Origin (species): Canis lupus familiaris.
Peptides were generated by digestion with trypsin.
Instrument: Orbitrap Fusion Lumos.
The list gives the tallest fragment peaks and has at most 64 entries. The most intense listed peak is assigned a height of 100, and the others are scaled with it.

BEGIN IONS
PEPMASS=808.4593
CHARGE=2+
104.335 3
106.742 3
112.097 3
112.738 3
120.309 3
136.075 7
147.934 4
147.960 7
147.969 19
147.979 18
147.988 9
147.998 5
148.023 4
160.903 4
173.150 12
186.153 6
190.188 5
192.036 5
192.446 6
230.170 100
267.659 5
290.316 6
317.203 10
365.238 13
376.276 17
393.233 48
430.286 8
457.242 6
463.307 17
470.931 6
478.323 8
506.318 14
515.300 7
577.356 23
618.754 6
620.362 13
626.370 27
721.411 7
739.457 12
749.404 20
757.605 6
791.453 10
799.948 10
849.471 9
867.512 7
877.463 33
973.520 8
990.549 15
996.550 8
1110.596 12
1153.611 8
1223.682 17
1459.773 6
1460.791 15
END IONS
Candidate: [TMT6plex]-YLNEQLYSK[TMT6plex] (0.99)
Monoisotopic mass: 1614.9023 Da; Precursor mass error: +1.1 ppm; Backbone bonds with an ion: 8 of 8; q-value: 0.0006; Protein: Ribosomal RNA-processing protein 8 (RRP8, A0A8P0N995); Location: 461-469; Taxon: Canis lupus; Neutral mass: 1614.904 Da
Identified fragments: 136.075 (imm(Y)), 230.170 (tag ion), 365.238 (a(1)), 376.276 (y(1)), 393.233 (b(1)), 463.307 (y(2)), 478.323 (a(2)), 506.318 (b(2)), 620.362 (b(3)), 626.370 (y(3)), 721.411 (a(4)), 739.457 (y(4)), 749.404 (b(4)), 799.948 (precursor-NH3 2+), 849.471 (a(5)), 867.512 (y(5)), 877.463 (b(5)), 973.520 (b(6)-NH3), 990.549 (b(6)), 996.550 (y(6)), 1110.596 (y(7)), 1153.611 (b(7)), 1223.682 (y(8))